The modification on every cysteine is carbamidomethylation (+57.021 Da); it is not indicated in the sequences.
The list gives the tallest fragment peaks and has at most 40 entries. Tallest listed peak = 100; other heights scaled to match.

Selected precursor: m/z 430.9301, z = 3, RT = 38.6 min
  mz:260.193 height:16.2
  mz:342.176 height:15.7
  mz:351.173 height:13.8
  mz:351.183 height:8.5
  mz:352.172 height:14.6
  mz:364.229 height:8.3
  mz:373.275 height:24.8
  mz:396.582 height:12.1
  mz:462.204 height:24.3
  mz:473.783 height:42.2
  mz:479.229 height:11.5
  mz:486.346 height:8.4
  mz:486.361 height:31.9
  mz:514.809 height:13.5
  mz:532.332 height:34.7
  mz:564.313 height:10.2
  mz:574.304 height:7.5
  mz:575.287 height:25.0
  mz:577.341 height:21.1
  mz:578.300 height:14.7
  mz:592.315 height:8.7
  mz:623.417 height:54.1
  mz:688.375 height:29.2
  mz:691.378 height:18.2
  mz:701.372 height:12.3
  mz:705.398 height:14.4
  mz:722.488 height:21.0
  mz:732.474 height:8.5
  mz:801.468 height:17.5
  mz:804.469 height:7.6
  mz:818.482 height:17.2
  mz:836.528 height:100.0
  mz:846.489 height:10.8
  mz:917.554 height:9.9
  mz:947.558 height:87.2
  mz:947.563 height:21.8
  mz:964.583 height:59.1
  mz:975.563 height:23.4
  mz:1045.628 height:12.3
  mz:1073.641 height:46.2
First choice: NIVQNVHILLK, probability 0.99
Chemical formula: C59H103N17O15
Precursor error: -10.4 ppm
Matched intensity: 44%
Backbone bonds with an ion: 8 of 10
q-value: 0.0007
Neutral mass: 1289.768 Da
Explained peaks:
mz,ion
260.193,y2
342.176,int VQN
351.173,int NVH
364.229,int HIL
373.275,y3
479.229,int QNVH
486.361,y4
532.332,y9^2+
623.417,y5
722.488,y6
836.528,y7
947.563,y8-17
964.583,y8

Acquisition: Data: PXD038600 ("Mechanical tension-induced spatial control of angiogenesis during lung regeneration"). The sample was taken from Mus musculus. Recorded for this sample: strain: C57BL/6; material: lung; extract: extracellular matrix. Digestion of the proteins employed trypsin. Measurements were performed with Q Exactive HF as the instrument.